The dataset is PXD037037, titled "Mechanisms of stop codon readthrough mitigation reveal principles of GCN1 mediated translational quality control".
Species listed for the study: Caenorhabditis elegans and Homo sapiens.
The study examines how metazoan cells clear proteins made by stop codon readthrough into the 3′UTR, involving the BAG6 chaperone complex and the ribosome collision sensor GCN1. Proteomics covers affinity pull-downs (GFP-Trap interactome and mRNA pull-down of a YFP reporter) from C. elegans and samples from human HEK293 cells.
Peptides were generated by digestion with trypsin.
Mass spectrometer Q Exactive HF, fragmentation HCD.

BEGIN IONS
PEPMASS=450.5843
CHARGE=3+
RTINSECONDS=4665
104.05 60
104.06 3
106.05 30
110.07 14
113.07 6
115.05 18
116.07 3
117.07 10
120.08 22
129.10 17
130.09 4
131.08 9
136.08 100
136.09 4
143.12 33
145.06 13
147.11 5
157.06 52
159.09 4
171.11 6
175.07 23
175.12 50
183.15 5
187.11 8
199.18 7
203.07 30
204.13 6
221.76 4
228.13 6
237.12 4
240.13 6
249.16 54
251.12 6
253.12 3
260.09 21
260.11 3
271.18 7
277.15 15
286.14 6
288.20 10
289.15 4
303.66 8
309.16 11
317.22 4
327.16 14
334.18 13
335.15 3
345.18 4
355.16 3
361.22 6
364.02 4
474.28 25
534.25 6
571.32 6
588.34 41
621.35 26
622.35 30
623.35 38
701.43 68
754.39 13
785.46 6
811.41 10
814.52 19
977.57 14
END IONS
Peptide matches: {"SDGIYIINLK(cm)R": 0.75}
What each peak is: 136.08: immonium Y, 701.43: y5, 175.12: y1, 588.34: y4, 203.07: b2, 175.07: a2, 260.09: b3, 814.52: y6, 977.57: y7, 361.22: y2, 571.32: y4-NH3, 286.14: internal DGI, 355.16: b4-H2O